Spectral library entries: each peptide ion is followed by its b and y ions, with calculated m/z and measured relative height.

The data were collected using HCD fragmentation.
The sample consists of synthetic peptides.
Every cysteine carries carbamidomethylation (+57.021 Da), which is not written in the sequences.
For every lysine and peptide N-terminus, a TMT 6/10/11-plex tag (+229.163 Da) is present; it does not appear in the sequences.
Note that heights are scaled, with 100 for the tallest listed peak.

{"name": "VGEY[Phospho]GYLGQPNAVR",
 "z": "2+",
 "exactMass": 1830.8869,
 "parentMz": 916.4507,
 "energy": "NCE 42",
 "ms2": [[175.1190, 100, "y1"], [329.2386, 71, "b1"], [556.3202, 44, "y5"], [515.3027, 38, "b3"], [386.2601, 30, "b2"], [345.2245, 19, "y3"], [978.4171, 17, "b6"], [815.3538, 16, "b5"], [741.4002, 15, "y7"], [274.1874, 14, "y2"], [758.3323, 7, "b4"], [854.4843, 7, "y8"], [1074.5691, 6, "y10"], [1091.5012, 6, "b7"], [684.3787, 5, "y6"], [1148.5227, 5, "b8"], [1276.5812, 5, "b9"], [459.2674, 4, "y4"], [1017.5476, 3, "y9"], [1503.6628, 3, "y13"], [1657.7825, 2, "b13"], [1317.5988, 1, "y11"]]}

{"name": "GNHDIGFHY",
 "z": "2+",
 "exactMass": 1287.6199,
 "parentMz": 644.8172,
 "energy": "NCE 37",
 "ms2": [[653.3204, 100, "b4"], [327.1639, 50, "b4^2"], [823.4260, 45, "b6"], [319.1401, 44, "y2"], [412.2166, 29, "b6^2"], [970.4944, 26, "b7"], [401.2346, 15, "b2"], [766.4045, 15, "b5"], [538.2935, 14, "b3"], [383.7059, 6, "b5^2"], [287.1917, 4, "b1"], [523.2300, 3, "y4"], [466.2085, 2, "y3"], [554.2803, 2, "b8^2"], [485.7508, 1, "b7^2"], [751.3409, 1, "y6"]]}

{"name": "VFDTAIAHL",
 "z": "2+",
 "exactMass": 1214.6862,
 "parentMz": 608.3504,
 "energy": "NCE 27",
 "ms2": [[269.1608, 100, "y2"], [542.8030, 89, "b8^2"], [947.5400, 79, "b7"], [340.1979, 36, "y3"], [763.4188, 34, "b5"], [876.5028, 33, "b6"], [591.3340, 26, "b3"], [625.3668, 12, "y6"], [329.2386, 7, "b1"], [692.3817, 5, "b4"], [453.2820, 4, "y4"], [476.3070, 2, "b2"], [887.4622, 2, "y8"]]}

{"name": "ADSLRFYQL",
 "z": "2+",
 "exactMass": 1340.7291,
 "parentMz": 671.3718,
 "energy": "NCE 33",
 "ms2": [[416.2343, 100, "b2"], [605.8245, 98, "b8^2"], [926.5094, 83, "y7"], [386.7294, 57, "b5^2"], [541.7952, 26, "b7^2"], [460.2636, 23, "b6^2"], [260.1605, 22, "y2"], [1041.5364, 22, "y8"], [301.2073, 19, "b1"], [616.3503, 19, "b4"], [503.2663, 14, "b3"], [772.4515, 10, "b5"], [423.2238, 7, "y3"], [132.1019, 5, "y1"]]}

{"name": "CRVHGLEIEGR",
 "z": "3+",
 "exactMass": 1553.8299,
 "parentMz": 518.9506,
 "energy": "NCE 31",
 "ms2": [[662.3557, 100, "b9^2"], [232.1404, 75, "y2"], [541.2924, 52, "b7^2"], [175.1190, 49, "y1"], [773.4152, 31, "y7"], [690.8664, 29, "b10^2"], [505.2749, 22, "y9^2"], [597.8344, 22, "b8^2"], [603.3097, 14, "y5"], [474.2671, 13, "y4"], [273.6546, 11, "b2^2"], [455.7407, 11, "y8^2"], [716.3937, 11, "y6"], [391.7183, 10, "b4^2"], [910.4741, 10, "y8"], [420.2290, 7, "b5^2"], [476.7711, 6, "b6^2"], [323.1888, 5, "b3^2"], [361.1830, 4, "y3"], [583.3254, 4, "y10^2"], [1009.5425, 4, "y9"], [1081.5774, 3, "b7"]]}

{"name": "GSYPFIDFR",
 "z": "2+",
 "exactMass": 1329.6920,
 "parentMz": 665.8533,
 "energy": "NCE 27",
 "ms2": [[322.1874, 100, "y2"], [1009.5192, 43, "b7"], [537.2870, 9, "b3"], [175.1190, 5, "y1"], [781.4082, 3, "b5"], [894.4922, 3, "b6"], [374.2237, 2, "b2"], [794.4196, 2, "y6"], [287.1917, 1, "b1"]]}

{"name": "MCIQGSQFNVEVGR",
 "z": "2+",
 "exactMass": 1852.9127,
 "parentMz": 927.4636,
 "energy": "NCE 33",
 "ms2": [[521.2413, 100, "b2"], [361.2107, 97, "b1"], [331.2088, 93, "y3"], [762.3840, 61, "b4"], [634.3254, 56, "b3"], [175.1190, 54, "y1"], [1092.5432, 41, "y10"], [460.2514, 31, "y4"], [1035.5217, 30, "y9"], [1034.4961, 26, "b7"], [1220.6018, 26, "y11"], [906.4375, 25, "b6"], [820.4312, 24, "y7"], [819.4055, 20, "b5"], [1493.7166, 19, "y13"], [673.3628, 15, "y6"], [559.3198, 14, "y5"], [1333.6859, 14, "y12"], [1295.6074, 12, "b9"], [948.4897, 11, "y8"], [1181.5645, 11, "b8"], [1523.7184, 8, "b11"], [1394.6758, 7, "b10"], [1679.8082, 3, "b13"]]}